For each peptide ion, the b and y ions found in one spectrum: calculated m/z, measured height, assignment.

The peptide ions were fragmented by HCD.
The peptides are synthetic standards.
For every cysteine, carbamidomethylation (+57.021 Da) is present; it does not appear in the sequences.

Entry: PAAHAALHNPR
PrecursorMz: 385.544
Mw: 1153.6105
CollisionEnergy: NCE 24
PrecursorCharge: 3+
productMz: [169.097,175.119,224.619,240.134,260.137,262.140,318.682,354.201,377.193,385.209,386.215,389.720,442.230,448.230,458.249,493.768,519.267,523.274,529.286,632.352,636.358,707.395,778.432]
rel_int: [561,357,223,165,411,622,299,209,294,4055,9999,347,197,263,731,1944,457,768,2485,435,367,290,331]
ann: ["b_2","y_1","b_5^2+","b_3","b_6^2+","y_4^2+","y_5^2+","y_6^2+","b_4","b_8^2+","y_3","y_7^2+","b_9^2+","b_5","y_8^2+","y_9^2+","b_6","y_4","y_10^2+","b_7","y_5","y_6","y_7"]

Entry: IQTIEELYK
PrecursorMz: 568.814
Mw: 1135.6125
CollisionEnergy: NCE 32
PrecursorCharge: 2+
productMz: [147.113,242.150,310.176,341.176,343.198,397.718,423.260,512.271,552.303,681.345,714.367,794.429,895.477,1023.536]
rel_int: [1056,4226,2387,18,648,170,1575,73,1625,2832,149,2031,9999,1049]
ann: ["y_1","b_2","y_2","y_5^2+","b_3","y_6^2+","y_3","y_8^2+","y_4","y_5","b_6","y_6","y_7","y_8"]

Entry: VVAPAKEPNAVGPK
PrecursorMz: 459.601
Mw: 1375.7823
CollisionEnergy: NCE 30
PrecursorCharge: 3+
productMz: [147.113,199.144,244.166,270.181,301.187,341.698,400.255,470.267,505.785,554.311,589.830,639.364,682.388,811.431,939.526,1010.563]
rel_int: [2851,5141,1034,683,1680,439,276,1781,1333,9813,9999,1009,4279,2209,1008,994]
ann: ["y_1","b_2","y_2","b_3","y_3","y_7^2+","y_4","y_9^2+","y_10^2+","y_11^2+","y_12^2+","y_13^2+","y_7","y_8","y_9","y_10"]

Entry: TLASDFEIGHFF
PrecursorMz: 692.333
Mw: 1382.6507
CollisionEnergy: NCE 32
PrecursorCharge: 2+
productMz: [166.086,215.139,286.176,313.155,450.214,507.235,620.319,749.362,896.430,1011.457,1098.489,1169.526]
rel_int: [2165,9999,1820,1372,2868,3474,2206,1528,2265,1797,4240,8149]
ann: ["y_1","b_2","b_3","y_2","y_3","y_4","y_5","y_6","y_7","y_8","y_9","y_10"]

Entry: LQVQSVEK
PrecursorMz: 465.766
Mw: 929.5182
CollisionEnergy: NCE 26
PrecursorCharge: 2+
productMz: [147.113,242.150,276.155,341.218,345.195,375.224,409.224,462.256,469.277,556.309,590.314,655.377,689.383,784.420,817.441]
rel_int: [733,5746,800,671,61,341,416,1655,132,67,1894,43,9999,34,1283]
ann: ["y_1","b_2","y_2","b_3","y_6^2+","y_3","y_7^2+","y_4","b_4","b_5","y_5","b_6","y_6","b_7","y_7"]

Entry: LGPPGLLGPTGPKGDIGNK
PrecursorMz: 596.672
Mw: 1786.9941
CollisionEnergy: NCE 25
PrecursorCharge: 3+
productMz: [147.113,171.113,261.156,268.166,318.177,365.218,422.240,431.261,443.243,535.324,542.293,546.288,570.804,603.310,627.346,648.408,679.377,683.888,712.399,760.925,809.452,837.962,885.479,1083.579,1140.601]
rel_int: [282,666,127,890,105,380,277,944,104,575,230,79,1752,107,1461,325,232,474,1854,9999,1607,1725,125,77,115]
ann: ["y_1","b_2","y_2","b_3","y_3","b_4","b_5","y_4","y_9^2+","b_6","y_11^2+","y_5","y_12^2+","y_6","y_13^2+","b_7","b_15^2+","y_14^2+","y_15^2+","y_16^2+","y_17^2+","y_18^2+","y_9","y_11","y_12"]

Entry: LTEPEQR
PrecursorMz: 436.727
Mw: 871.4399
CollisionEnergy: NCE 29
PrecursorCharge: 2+
productMz: [175.119,215.139,265.140,303.178,380.185,432.220,529.273,658.315,759.363]
rel_int: [1175,2457,1362,1359,306,360,9999,5454,3132]
ann: ["y_1","b_2","y_4^2+","y_2","y_6^2+","y_3","y_4","y_5","y_6"]